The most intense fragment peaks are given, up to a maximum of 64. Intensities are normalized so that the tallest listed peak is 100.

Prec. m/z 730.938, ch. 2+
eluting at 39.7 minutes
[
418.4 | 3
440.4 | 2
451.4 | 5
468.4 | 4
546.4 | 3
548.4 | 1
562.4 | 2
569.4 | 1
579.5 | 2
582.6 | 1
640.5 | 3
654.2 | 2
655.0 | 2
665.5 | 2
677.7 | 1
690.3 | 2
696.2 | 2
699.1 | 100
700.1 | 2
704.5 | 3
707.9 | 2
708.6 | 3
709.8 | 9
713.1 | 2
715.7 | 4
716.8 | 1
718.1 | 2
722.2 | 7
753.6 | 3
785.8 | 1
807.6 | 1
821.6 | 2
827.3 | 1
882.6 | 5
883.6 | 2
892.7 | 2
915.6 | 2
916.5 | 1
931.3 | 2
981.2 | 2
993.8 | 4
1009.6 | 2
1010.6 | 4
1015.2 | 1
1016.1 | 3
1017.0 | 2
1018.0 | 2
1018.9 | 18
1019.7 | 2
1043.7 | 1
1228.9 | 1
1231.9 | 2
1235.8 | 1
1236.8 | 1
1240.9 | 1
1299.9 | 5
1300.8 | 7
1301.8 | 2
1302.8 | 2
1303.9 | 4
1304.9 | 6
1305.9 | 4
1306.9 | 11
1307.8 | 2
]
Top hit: [TMTpro]-YTALEQK[TMTpro], good
Monoisotopic mass: 1459.8532 Da
Bonds covered: 5 of 6
Protein match: Centromere protein F (CENPF, P49454)
Location: 357-363
Observed mass: 1459.861 Da
Order taken from the database: T2-A3
Fragment matches: 451.4 -> y1, 468.4 -> b1, 562.4 -> y2-NH3, 579.5 -> y2, 640.5 -> b3, 708.6 -> y3, 722.2 -> p-H2O(2+), 753.6 -> b4, 882.6 -> b5, 883.6 -> b5 13C, 993.8 -> y6, 1010.6 -> b6

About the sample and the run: The sample is from Homo sapiens. Conditions of this sample: strain: Ramos; material: cells. Protease for the digest: trypsin. Note that fragmentation was by CID. Fragment masses are of low resolution, good to about 0.5 m/z.